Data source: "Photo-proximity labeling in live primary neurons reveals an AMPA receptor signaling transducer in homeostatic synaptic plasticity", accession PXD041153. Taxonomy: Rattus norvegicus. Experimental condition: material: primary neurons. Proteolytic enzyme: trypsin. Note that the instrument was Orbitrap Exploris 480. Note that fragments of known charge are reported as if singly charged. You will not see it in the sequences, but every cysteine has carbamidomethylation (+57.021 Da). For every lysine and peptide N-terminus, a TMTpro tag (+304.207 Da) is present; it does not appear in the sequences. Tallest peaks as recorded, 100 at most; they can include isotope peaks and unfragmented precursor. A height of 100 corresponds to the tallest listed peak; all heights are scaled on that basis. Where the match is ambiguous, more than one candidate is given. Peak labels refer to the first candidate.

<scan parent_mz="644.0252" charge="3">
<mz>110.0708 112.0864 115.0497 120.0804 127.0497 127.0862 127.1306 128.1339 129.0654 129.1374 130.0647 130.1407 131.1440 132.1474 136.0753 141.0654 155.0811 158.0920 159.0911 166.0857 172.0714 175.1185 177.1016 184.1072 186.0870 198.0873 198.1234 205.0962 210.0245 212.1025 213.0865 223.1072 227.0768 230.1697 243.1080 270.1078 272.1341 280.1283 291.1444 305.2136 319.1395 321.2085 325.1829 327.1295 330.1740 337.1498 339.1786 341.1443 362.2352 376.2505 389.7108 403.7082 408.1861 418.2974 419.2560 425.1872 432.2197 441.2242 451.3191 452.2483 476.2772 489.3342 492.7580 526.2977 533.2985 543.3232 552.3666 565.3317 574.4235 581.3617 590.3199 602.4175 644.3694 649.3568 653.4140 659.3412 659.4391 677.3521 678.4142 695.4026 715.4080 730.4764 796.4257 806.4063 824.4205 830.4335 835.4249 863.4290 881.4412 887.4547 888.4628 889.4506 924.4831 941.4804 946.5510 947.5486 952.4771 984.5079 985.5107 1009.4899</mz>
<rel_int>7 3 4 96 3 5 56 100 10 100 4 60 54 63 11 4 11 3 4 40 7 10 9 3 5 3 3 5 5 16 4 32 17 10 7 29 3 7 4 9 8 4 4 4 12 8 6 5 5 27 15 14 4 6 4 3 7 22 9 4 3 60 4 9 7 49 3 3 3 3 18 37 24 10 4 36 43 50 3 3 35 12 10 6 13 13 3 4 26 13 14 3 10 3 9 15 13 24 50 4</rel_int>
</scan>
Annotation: y1+ +R 175.1185, y5+ 543.3232, y7+ +AT 715.4080, y8+ +D 830.4335, y9+ +G 887.4547, y10+ +P 984.5079, y10++ 492.7580, b1+ +A 376.2505, b2+ +L 489.3342, b3+ +I 602.4175, b4+ +G 659.4391, b5+ +A 730.4764, b7+ +TD 946.5510, y1-NH3+ 158.0920, y5-NH3+ 526.2977, a3+ 574.4235, internal DPG 270.1078, internal PGDA 341.1443, imm R-NH3 112.0864, tag ion 305.2136, reporter ion 127.1306, reporter ion 128.1339, reporter ion 129.1374, reporter ion 130.1407, reporter ion 131.1440, reporter ion 132.1474, y9+ isotope 888.4628
Candidate peptides:
1. ALIGATDPGDATPGTIR (confidence 99%)
Modifications: only the fixed ones
Monoisotopic mass: 1929.0492 Da
Precursor mass error: +2.4 ppm
Matched intensity: 51%
Protein match: Nucleoside diphosphate kinase (Nme3, Q99NI1)
Residues: 106-122
Species: Rattus norvegicus
Neutral mass: 1929.054 Da